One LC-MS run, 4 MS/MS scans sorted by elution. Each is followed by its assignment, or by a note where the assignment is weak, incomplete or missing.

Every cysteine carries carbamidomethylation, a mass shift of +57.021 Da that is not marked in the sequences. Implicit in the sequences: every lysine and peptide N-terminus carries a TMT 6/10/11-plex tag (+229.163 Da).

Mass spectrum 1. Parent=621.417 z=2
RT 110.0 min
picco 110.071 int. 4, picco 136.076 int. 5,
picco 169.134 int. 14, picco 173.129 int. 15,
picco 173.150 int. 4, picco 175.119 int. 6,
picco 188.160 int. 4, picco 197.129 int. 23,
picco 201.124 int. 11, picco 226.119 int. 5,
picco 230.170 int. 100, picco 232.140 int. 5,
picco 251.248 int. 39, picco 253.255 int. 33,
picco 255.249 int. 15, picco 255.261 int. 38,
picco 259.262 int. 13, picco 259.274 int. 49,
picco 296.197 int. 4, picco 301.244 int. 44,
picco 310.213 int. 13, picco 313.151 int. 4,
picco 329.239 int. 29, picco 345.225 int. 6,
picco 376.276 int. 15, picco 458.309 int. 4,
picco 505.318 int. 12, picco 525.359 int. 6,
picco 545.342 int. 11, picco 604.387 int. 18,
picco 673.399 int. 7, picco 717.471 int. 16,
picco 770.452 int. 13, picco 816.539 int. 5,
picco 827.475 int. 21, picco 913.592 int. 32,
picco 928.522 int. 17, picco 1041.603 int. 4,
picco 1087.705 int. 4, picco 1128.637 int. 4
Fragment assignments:
376.276,y1 +K
505.318,y2 +E
604.387,y3 +V
717.471,y4 +I
816.539,y5 +V
913.592,y6 +P
329.239,b1 +V
525.359,b3 +PV
301.244,a1
310.213,internal PVI
230.170,tag ion
Match: VPVIVEK
Certainty: 90%
Molecular formula: C53[13C]8H106N10[15N]2O14 | Intensity explained: 43% | Cleavages seen: 6 of 6 | Protein match: GABA(A) receptor-associated protein (MGAL_10B035236, A0A8B6FXD5) | Protein's organism: Mytilus galloprovincialis

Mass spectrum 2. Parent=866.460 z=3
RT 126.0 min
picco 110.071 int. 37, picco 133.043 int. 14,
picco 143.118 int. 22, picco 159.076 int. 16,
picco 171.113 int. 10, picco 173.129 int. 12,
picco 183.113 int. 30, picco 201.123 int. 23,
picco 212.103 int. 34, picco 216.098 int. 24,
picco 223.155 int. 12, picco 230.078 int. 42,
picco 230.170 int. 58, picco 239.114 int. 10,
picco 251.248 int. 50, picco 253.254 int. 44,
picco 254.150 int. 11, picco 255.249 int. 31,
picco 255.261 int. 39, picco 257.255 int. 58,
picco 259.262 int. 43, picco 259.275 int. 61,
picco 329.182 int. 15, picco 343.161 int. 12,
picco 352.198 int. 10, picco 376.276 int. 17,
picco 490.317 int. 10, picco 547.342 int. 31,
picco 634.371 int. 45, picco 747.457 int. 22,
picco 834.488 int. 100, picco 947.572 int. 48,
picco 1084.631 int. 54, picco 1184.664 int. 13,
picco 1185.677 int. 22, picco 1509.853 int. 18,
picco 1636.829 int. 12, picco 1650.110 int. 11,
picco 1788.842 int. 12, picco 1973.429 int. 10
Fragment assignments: none made
Match: unidentified

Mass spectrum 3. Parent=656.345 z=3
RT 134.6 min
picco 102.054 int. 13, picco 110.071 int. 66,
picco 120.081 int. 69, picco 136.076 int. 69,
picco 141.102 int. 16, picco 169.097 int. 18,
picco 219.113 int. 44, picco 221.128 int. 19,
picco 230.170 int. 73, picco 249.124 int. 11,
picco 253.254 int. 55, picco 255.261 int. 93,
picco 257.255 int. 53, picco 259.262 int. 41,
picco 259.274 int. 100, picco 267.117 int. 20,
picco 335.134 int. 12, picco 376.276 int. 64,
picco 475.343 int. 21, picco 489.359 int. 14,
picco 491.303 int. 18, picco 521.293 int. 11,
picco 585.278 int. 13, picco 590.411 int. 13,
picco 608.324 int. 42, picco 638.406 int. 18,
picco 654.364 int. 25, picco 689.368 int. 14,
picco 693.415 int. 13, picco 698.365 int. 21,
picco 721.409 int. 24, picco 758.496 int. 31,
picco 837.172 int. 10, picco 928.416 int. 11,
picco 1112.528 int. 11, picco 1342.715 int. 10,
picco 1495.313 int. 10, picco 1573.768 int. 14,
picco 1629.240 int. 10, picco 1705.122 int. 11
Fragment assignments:
376.276,y1 +K
491.303,y2 +D
654.364,y3 +Y
521.293,b3 +FSG
608.324,b4 +S
721.409,b5 +I
693.415,a5
102.054,Imm-E
120.081,Imm-F
136.076,Imm-Y
230.170,tag ion
Match: FSGSITENFTYDK
Certainty: 95%
Molecular formula: C84[13C]8H137N17[15N]2O28 | Intensity explained: 35% | Cleavages seen: 6 of 12 | Protein match: Link domain-containing protein (MGAL_10B058414, A0A8B6BRW7) | Protein's organism: Mytilus galloprovincialis

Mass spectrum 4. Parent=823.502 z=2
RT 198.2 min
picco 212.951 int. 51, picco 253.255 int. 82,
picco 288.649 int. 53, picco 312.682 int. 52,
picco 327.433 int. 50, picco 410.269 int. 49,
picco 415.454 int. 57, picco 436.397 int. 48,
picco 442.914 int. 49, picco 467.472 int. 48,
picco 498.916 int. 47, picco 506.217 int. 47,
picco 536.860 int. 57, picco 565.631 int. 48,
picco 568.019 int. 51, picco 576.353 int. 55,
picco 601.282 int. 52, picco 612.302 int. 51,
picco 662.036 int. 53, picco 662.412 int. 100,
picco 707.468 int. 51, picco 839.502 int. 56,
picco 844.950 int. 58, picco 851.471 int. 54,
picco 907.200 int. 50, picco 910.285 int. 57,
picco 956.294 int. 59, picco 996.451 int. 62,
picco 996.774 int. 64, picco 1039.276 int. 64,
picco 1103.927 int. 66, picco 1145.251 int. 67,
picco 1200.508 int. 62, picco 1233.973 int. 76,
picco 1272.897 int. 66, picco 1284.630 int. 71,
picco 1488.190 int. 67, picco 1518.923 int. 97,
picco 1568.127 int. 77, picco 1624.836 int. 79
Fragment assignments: none made
Match: no reliable match

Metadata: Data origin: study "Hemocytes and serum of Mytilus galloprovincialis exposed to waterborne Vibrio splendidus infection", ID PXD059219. The analysed material came from Mytilus galloprovincialis. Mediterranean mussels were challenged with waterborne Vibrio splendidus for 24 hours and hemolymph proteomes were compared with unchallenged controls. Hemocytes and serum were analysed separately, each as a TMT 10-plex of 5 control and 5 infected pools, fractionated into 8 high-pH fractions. Experimental condition: run type: fraction series; material: hemocytes; tmt mix: 5 control and 5 Vibrio splendidus infected pools; fraction: high pH fraction 6. Protein cleavage by trypsin. The instrument was LTQ Orbitrap Elite.